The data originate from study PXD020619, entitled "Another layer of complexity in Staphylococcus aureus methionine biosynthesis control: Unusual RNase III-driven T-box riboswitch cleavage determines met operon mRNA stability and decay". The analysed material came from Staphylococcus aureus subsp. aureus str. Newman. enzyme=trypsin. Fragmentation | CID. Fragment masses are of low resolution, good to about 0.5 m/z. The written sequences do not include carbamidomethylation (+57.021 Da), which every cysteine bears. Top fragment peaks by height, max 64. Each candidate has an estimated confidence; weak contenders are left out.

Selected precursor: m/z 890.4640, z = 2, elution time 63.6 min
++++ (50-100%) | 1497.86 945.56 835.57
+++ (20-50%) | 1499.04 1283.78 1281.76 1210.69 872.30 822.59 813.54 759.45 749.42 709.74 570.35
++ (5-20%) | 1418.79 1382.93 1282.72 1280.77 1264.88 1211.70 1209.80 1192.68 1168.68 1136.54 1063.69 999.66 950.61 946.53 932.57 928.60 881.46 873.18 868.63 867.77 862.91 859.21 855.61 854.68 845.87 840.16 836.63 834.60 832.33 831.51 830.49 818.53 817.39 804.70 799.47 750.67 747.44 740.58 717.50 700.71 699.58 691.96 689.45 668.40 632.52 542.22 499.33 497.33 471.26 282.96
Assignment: VYVHAFLDGR[Label:13C(6)15N(4)]DVDQK[Label:13C(6)15N(2)], very high
Elemental formula: C67[13C]12H120N16[15N]6O24
Monoisotopic mass: 1778.9071 Da
Explained intensity: 72%
Bond coverage: 12 of 14
Source protein: 2,3-bisphosphoglycerate-independent phosphoglycerate mutase (gpmI, P64269)
Residues: 144-158
Taxon: Staphylococcus aureus
Peak annotations: b13 1497.86, y7 835.57, b8 945.56, y10 1210.69, b14++ 813.54, y12++ 709.74, y11 1281.76, b13++ 749.42, b5 570.35, y13++ 759.45, b13 isotope 1499.04, b11 1283.78, y9 1063.69, y8 950.61, b6 717.50, p-H2O++ 881.46, b12 1382.93, b7 830.49, y12 1418.79, b4 499.33, y4 497.33, y10-H2O 1192.68, a6 689.45, b10 1168.68, y11 isotope 1282.72, b12++ 691.96, b8 isotope 946.53, y8-H2O 932.57, b7 isotope 831.51, y10 isotope 1211.70, y11-H2O++ 632.52, y7 isotope 836.63, y13-H2O++ 750.67, b8-NH3 928.60, b6-H2O 699.58